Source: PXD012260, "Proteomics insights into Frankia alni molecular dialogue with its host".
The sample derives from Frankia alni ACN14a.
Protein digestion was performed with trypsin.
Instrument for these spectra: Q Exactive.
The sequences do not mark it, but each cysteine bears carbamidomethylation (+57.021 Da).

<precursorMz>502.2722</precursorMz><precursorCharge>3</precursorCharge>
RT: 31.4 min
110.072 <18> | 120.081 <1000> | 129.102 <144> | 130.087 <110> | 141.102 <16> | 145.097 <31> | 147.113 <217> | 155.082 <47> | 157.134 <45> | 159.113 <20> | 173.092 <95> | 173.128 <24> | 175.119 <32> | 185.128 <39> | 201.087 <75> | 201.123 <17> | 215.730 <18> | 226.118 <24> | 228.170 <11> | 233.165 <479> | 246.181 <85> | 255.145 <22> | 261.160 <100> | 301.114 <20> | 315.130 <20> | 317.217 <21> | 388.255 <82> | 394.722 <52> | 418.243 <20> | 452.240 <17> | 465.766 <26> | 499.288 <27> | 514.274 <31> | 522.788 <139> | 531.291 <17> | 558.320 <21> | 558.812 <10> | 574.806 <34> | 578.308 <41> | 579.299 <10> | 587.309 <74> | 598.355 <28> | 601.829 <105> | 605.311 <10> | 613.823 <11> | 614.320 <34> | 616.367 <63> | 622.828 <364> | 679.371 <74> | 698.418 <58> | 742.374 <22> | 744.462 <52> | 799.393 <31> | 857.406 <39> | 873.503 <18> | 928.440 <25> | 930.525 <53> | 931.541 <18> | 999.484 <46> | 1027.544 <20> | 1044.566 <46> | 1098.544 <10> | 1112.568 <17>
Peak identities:
120.081,Imm-F
129.102,y(1)-H2O
130.087,y(1)-NH3
147.113,y(1)
157.134,internal-LA-CO
159.113,y(3)++
173.092,internal-AE-CO
185.128,internal-LA
201.087,internal-AE
228.170,y(2)-H2O
233.165,a(2)
246.181,y(2)
261.160,b(2)
301.114,internal-ENG
315.130,internal-AEN
317.217,y(3)
388.255,y(4)
465.766,y(9)++
514.274,y(10)-NH3++
522.788,y(10)++
578.308,y(11)-H2O++
587.309,y(11)++
598.355,y(6)-H2O
613.823,y(12)-H2O++
614.320,y(12)-NH3++
616.367,y(6)
622.828,y(12)++
679.371,y(13)++
744.462,y(7)
873.503,y(8)
930.525,y(9)
1027.544,y(10)-NH3
1044.566,y(10)
What it could be:
1. FLAENGEKIDAAVK 99%
Modified residues: none
Precursor mass error: +1.0 ppm
Explained intensity: 81%
Protein: Chaperone protein DnaK (dnaK, Q0RBC4)
Species: Frankia alni
Precursor neutral mass: 1503.795 Da